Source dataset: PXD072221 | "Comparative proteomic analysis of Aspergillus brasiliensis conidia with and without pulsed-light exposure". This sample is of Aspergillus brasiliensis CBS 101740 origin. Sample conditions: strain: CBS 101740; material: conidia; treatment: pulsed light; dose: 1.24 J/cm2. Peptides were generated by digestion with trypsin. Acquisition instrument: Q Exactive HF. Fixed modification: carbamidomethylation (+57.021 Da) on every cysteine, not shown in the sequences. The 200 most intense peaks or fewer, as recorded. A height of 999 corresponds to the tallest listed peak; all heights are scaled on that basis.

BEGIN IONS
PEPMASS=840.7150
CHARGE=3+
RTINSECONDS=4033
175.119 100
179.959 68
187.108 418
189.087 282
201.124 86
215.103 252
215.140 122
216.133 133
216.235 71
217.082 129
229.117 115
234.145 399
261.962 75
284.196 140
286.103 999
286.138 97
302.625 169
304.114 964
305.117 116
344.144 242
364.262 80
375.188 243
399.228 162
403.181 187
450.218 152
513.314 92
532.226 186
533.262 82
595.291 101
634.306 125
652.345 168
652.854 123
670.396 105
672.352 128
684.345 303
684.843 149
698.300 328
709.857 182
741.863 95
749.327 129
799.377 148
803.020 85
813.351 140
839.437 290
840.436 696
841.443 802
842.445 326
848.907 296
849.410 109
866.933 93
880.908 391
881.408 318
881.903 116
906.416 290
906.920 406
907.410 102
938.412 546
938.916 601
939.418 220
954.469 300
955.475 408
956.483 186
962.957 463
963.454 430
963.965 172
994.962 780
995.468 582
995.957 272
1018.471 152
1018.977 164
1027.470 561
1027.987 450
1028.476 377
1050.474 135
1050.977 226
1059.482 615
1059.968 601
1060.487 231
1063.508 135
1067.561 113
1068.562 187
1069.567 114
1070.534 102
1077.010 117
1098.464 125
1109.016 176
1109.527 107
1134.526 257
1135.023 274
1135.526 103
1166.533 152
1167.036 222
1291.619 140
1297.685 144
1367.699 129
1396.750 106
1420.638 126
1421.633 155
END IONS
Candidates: {"STDVEIDYDDIRATLDTM[Oxidation]SESK": "99%"}
Modifications: oxidation on M18
Intensity explained: 65%
Backbone bonds with an ion: 13 of 21
Protein match: Nephrocystin 3-like N-terminal domain-containing protein (ASPBRDRAFT_211648, A0A1L9U3L0)
Position in protein: 1423-1444
Species: Aspergillus brasiliensis
Neutral mass: 2519.123 Da
Order taken from the database: S1-T2, I11-A13, T14-D16, T17-M18, S19-E20, S21-K22
Annotated peaks: [(234.145, "y2"), (450.218, "y4"), (698.300, "y6"), (1027.470, "y9"), (1367.699, "y12"), (684.345, "y12++"), (741.863, "y13++"), (799.377, "y14++"), (880.908, "y15++"), (938.412, "y16++"), (994.962, "y17++"), (1059.482, "y18++"), (1109.016, "y19++"), (1166.533, "y20++"), (189.087, "b2"), (304.114, "b3"), (403.181, "b4"), (532.226, "b5"), (216.133, "y2-H2O"), (634.306, "y6-CH4SO"), (749.327, "y7-CH4SO"), (652.345, "y12-CH4SO++"), (709.857, "y13-CH4SO++"), (848.907, "y15-CH4SO++"), (906.416, "y16-CH4SO++"), (962.957, "y17-CH4SO++"), (1050.474, "y18-H2O++"), (1050.977, "y18-NH3++"), (1077.010, "y19-CH4SO++"), (1134.526, "y20-CH4SO++"), (286.103, "b3-H2O"), (375.188, "a4"), (187.108, "int(DV-CO)"), (201.124, "int(VE-CO)"), (215.103, "int(DV)"), (215.140, "int(TL)"), (217.082, "int(TD)"), (229.117, "int(VE)"), (344.144, "int(DVE)"), (305.117, "b3 isotope"), (684.843, "y12++ isotope"), (849.410, "y15-CH4SO++ isotope"), (881.408, "y15++ isotope"), (881.903, "y15++ 2nd isotope"), (906.920, "y16-CH4SO++ isotope"), (938.916, "y16++ isotope"), (939.418, "y16++ 2nd isotope"), (963.454, "y17-CH4SO++ isotope"), (995.468, "y17++ isotope"), (1028.476, "y9 isotope"), (1109.527, "y19++ isotope"), (1135.023, "y20-CH4SO++ isotope"), (1135.526, "y20-CH4SO++ 2nd isotope"), (1167.036, "y20++ isotope")]